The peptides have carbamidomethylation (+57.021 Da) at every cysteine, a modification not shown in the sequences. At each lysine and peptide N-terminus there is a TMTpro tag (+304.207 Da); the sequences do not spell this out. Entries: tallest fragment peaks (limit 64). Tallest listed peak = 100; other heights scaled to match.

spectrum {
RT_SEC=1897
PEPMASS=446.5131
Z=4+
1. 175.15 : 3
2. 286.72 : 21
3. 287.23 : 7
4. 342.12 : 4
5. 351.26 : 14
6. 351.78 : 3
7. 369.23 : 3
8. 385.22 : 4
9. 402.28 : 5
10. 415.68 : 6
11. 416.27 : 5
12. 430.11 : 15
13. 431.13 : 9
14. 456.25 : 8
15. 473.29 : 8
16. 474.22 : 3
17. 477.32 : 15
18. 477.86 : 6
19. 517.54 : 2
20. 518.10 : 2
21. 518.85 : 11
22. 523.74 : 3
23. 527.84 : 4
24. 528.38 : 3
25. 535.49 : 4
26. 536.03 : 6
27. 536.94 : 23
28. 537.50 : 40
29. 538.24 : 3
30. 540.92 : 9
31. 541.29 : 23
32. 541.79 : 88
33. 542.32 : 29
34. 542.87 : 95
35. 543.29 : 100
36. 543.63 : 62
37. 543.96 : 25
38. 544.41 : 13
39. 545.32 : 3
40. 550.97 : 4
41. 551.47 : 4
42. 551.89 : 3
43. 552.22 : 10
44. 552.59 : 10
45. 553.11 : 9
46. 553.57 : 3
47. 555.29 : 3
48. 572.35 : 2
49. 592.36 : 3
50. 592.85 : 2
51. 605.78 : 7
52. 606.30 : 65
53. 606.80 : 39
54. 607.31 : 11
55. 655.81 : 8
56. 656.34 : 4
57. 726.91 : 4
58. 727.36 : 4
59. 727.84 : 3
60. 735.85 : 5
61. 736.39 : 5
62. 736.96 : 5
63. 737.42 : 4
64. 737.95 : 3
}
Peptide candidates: {"KSEEEVAARR": 0.99}
Molecular formula: C63[13C]14H133N19[15N]4O24
Theoretical neutral mass: 1782.0245 Da
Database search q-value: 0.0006
Fragment annotation:
175.15 y1
286.72 y5++
351.26 y6++
402.28 y3
473.29 y4
474.22 y4 isotope
477.32 b3++
541.79 b4++
572.35 y5
606.30 b5++
655.81 b6++

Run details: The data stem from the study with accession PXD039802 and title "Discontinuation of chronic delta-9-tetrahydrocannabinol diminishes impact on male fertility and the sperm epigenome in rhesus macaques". Sample origin: Macaca mulatta. Sample details: run type: fraction series; material: seminal fluid; mixed conditions: pre-THC, moderate THC, heavy THC and post-discontinuation samples plus pooled reference. Peptides were produced with trypsin as the protease. Run on Orbitrap Fusion. Low-resolution MS/MS; allow 0.5 m/z on fragment masses.